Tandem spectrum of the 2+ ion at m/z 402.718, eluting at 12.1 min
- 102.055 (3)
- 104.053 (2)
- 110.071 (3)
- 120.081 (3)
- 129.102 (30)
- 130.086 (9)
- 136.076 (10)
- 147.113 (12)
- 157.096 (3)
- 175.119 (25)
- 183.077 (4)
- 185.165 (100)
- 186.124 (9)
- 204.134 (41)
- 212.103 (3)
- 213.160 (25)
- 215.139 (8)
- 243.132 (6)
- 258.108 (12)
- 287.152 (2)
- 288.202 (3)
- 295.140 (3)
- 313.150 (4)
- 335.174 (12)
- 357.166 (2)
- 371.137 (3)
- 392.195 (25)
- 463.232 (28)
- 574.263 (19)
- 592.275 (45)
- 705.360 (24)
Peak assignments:
m/z 147.113: y1+
m/z 204.134: y2+
m/z 335.174: y3+
m/z 392.195: y4+
m/z 463.232: y5+
m/z 592.275: y6+
m/z 705.360: y7+
m/z 213.160: b2+
m/z 129.102: y1-H2O+
m/z 130.086: y1-NH3+
m/z 186.124: y2-H2O+
m/z 574.263: y6-H2O+
m/z 185.165: a2+
m/z 215.139: internal LE-CO
m/z 243.132: internal LE
m/z 258.108: internal EAG
m/z 102.055: imm. E
m/z 104.053: imm. M
Leading candidate: VLEAGMGK (99%)
Modifications: none | Chemical formula: C34H61N9O11S | Intensity explained: 86% | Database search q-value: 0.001 | Protein match: Protein deacetylase HDAC6 (HDAC6, Q9UBN7) | Taxon: Homo sapiens | Neutral mass: 803.421 Da | Order not shown by the fragments: none

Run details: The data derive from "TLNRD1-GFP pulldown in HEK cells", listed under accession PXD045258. Organism(s): Homo sapiens. Digestion of the proteins employed trypsin. Instrument: Orbitrap Fusion Lumos (fragmentation by HCD).